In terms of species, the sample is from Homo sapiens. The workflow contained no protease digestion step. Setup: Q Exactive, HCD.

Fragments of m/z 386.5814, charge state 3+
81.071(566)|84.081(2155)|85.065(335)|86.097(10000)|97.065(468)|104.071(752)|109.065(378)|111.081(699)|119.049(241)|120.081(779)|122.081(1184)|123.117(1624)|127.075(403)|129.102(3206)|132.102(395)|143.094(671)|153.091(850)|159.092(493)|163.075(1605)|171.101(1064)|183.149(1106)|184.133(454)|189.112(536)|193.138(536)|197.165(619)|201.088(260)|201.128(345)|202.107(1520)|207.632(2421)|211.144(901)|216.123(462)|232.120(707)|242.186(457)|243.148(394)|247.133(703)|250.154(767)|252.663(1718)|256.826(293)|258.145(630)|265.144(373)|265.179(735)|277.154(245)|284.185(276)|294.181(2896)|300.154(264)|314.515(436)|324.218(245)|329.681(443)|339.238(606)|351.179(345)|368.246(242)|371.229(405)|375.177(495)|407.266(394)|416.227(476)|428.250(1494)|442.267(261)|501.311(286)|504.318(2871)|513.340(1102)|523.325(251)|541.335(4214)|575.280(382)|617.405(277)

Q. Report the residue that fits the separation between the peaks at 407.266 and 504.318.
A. A residue mass of 97.053, that of proline (P), matches the observed gap of 97.052.

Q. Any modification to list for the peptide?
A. None to report.

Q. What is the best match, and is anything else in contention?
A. KEAVILPIKF (0.99)

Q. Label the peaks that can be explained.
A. 294.181 -> y2, 407.266 -> y3, 504.318 -> y4, 252.663 -> y4^2+, 617.405 -> y5, 258.145 -> b2, 428.250 -> b4, 541.335 -> b5, 277.154 -> y2-NH3, 523.325 -> b5-H2O, 513.340 -> a5, 183.149 -> internal LP-CO, 201.088 -> internal EA, 211.144 -> internal LP, 242.186 -> internal IK, 300.154 -> internal EAV, 339.238 -> internal PIK, 84.081 -> Imm-K-NH3, 86.097 -> Imm-L/I, 120.081 -> Imm-F

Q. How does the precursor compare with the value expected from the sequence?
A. The expected m/z is 386.5813, making the error +0.3 ppm.